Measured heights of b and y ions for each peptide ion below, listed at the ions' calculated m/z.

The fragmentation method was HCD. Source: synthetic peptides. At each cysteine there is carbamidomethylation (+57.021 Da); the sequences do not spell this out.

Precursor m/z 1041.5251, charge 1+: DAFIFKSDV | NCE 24
• add_peak(334.140, 63) [b3]
• add_peak(447.224, 94) [b4]
• add_peak(448.240, 71) [y4]
• add_peak(594.292, 78) [b5]
• add_peak(595.309, 95) [y5]
• add_peak(708.393, 21) [y6]
• add_peak(722.387, 21) [b6]
• add_peak(809.419, 86) [b7]
• add_peak(855.461, 14) [y7]
• add_peak(924.446, 100) [b8]
• add_peak(926.498, 24) [y8]

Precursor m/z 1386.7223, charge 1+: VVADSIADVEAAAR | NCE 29
• add_peak(175.119, 16) [y1]
• add_peak(317.193, 6) [y3]
• add_peak(388.230, 35) [y4]
• add_peak(616.341, 89) [y6]
• add_peak(731.368, 9) [y7]
• add_peak(771.388, 9) [b8]
• add_peak(1002.521, 100) [y10]
• add_peak(1117.548, 6) [y11]

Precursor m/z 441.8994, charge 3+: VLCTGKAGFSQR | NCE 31
• add_peak(175.119, 33) [y1]
• add_peak(213.160, 22) [b2]
• add_peak(303.178, 3) [y2]
• add_peak(330.181, 2) [b6²⁺]
• add_peak(373.190, 5) [b3]
• add_peak(390.210, 16) [y3]
• add_peak(397.219, 9) [y7²⁺]
• add_peak(425.730, 19) [y8²⁺]
• add_peak(467.744, 5) [b9²⁺]
• add_peak(476.254, 32) [y9²⁺]
• add_peak(537.278, 9) [y4]
• add_peak(556.269, 100) [y10²⁺]
• add_peak(594.299, 59) [y5]
• add_peak(612.811, 35) [y11²⁺]
• add_peak(665.337, 92) [y6]
• add_peak(793.432, 12) [y7]
• add_peak(850.453, 36) [y8]
• add_peak(951.501, 13) [y9]

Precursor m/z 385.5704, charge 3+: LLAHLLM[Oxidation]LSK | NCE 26
• add_peak(147.113, 11) [y1]
• add_peak(218.139, 1) [b4²⁺]
• add_peak(227.175, 9) [b2]
• add_peak(234.145, 15) [y2]
• add_peak(274.681, 1) [b5²⁺]
• add_peak(304.178, 3) [y5²⁺]
• add_peak(331.223, 1) [b6²⁺]
• add_peak(347.229, 8) [y3]
• add_peak(360.720, 1) [y6²⁺]
• add_peak(404.741, 1) [b7²⁺]
• add_peak(429.249, 100) [y7²⁺]
• add_peak(435.271, 15) [b4]
• add_peak(464.768, 79) [y8²⁺]
• add_peak(494.264, 13) [y4]
• add_peak(504.799, 1) [b9²⁺]
• add_peak(521.310, 72) [y9²⁺]
• add_peak(548.355, 9) [b5]
• add_peak(607.348, 31) [y5]
• add_peak(661.440, 2) [b6]
• add_peak(720.432, 49) [y6]
• add_peak(808.475, 4) [b7]
• add_peak(857.491, 9) [y7]
• add_peak(928.528, 2) [y8]

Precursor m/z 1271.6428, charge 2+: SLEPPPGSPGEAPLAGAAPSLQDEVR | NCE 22
• add_peak(175.119, 2) [y1]
• add_peak(201.123, 1) [b2]
• add_peak(274.187, 1) [y2]
• add_peak(330.166, 1) [b3]
• add_peak(403.230, 1) [y3]
• add_peak(427.219, 1) [b4]
• add_peak(518.257, 1) [y4]
• add_peak(524.271, 2) [b5]
• add_peak(621.324, 1) [b6]
• add_peak(646.315, 1) [y5]
• add_peak(678.346, 1) [b7]
• add_peak(759.400, 1) [y6]
• add_peak(765.378, 11) [b8]
• add_peak(846.432, 1) [y7]
• add_peak(862.430, 1) [b9]
• add_peak(889.458, 1) [y18²⁺]
• add_peak(932.974, 1) [y19²⁺]
• add_peak(943.484, 10) [y8]
• add_peak(1010.011, 1) [y21²⁺]
• add_peak(1014.521, 4) [y9]
• add_peak(1048.495, 2) [b11]
• add_peak(1058.537, 4) [y22²⁺]
• add_peak(1085.559, 1) [y10]
• add_peak(1107.063, 100) [y23²⁺]
• add_peak(1119.532, 4) [b12]
• add_peak(1142.580, 3) [y11]
• add_peak(1171.585, 5) [y24²⁺]
• add_peak(1213.617, 2) [y12]
• add_peak(1326.701, 1) [y13]
• add_peak(1329.668, 1) [b14]
• add_peak(1400.706, 2) [b15]
• add_peak(1423.754, 4) [y14]
• add_peak(1457.727, 1) [b16]
• add_peak(1494.791, 1) [y15]
• add_peak(1528.764, 2) [b17]
• add_peak(1599.801, 4) [b18]
• add_peak(1680.855, 1) [y17]
• add_peak(1696.854, 1) [b19]
• add_peak(1777.908, 5) [y18]
• add_peak(1864.940, 1) [y19]
• add_peak(1896.970, 1) [b21]
• add_peak(1921.961, 1) [y20]

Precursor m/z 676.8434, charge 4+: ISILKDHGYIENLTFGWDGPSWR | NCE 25
• add_peak(175.119, 7) [y1]
• add_peak(201.123, 9) [b2]
• add_peak(273.145, 17) [y4²⁺]
• add_peak(301.656, 11) [y5²⁺]
• add_peak(314.207, 5) [b3]
• add_peak(359.169, 3) [y6²⁺]
• add_peak(361.198, 4) [y2]
• add_peak(427.292, 4) [b4]
• add_peak(448.230, 7) [y3]
• add_peak(452.209, 14) [y7²⁺]
• add_peak(461.914, 3) [b12³⁺]
• add_peak(480.720, 8) [y8²⁺]
• add_peak(499.608, 1) [b13³⁺]
• add_peak(514.282, 2) [b9²⁺]
• add_peak(533.291, 14) [b14³⁺]
• add_peak(545.283, 39) [y4]
• add_peak(554.254, 19) [y9²⁺]
• add_peak(570.824, 3) [b10²⁺]
• add_peak(601.321, 6) [b16³⁺]
• add_peak(602.305, 100) [y5]
• add_peak(604.778, 3) [y10²⁺]
• add_peak(635.346, 8) [b11²⁺]
• add_peak(663.347, 8) [b17³⁺]
• add_peak(692.367, 39) [b12²⁺]
• add_peak(701.690, 1) [b18³⁺]
• add_peak(717.329, 91) [y18³⁺]
• add_peak(717.331, 91) [y6]
• add_peak(718.341, 36) [y12²⁺]
• add_peak(748.909, 38) [b13²⁺]
• add_peak(799.433, 44) [b14²⁺]
• add_peak(872.967, 18) [b15²⁺]
• add_peak(901.478, 46) [b16²⁺]
• add_peak(903.411, 22) [y7]
• add_peak(960.432, 36) [y8]
• add_peak(994.517, 3) [b17²⁺]
• add_peak(1027.557, 2) [b9]
• add_peak(1052.031, 4) [b18²⁺]
• add_peak(1080.542, 2) [b19²⁺]
• add_peak(1107.501, 19) [y9]
• add_peak(1140.641, 3) [b10]
• add_peak(1208.548, 3) [y10]